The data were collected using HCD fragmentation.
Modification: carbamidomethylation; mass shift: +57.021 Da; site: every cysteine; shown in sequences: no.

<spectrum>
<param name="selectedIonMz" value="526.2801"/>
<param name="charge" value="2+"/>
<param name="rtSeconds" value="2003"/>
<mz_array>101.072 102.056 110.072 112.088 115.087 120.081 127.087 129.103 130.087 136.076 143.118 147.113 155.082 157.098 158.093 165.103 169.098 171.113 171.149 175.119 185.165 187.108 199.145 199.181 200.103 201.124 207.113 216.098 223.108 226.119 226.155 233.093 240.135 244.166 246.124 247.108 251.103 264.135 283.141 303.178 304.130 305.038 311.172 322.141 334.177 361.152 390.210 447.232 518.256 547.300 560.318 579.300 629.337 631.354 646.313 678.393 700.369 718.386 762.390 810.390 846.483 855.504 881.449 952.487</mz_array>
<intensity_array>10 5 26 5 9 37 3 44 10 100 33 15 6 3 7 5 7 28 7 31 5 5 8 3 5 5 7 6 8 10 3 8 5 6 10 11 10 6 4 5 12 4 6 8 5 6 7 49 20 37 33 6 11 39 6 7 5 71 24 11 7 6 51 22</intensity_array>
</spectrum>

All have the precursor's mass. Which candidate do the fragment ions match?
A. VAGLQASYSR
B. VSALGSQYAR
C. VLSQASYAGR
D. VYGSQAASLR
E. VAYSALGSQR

VAYSALGSQR, candidate E. b and y ions with a match: 4 for A, 3 for B, 3 for C, 2 for D and 11 for E.

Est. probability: 99%
Assigned peaks:
175.12: y1
303.18: y2
390.21: y3
447.23: y4
560.32: y5
631.35: y6
718.39: y7
881.45: y8
952.49: y9
171.11: b2
334.18: b3
158.09: y1-NH3
700.37: y7-H2O
143.12: a2
216.10: SQ internal
223.11: YS-CO internal
233.09: YS-H2O internal
251.10: YS internal
304.13: AYS-H2O internal
322.14: AYS internal
101.07: Q immonium
112.09: R-NH3 immonium
136.08: Y immonium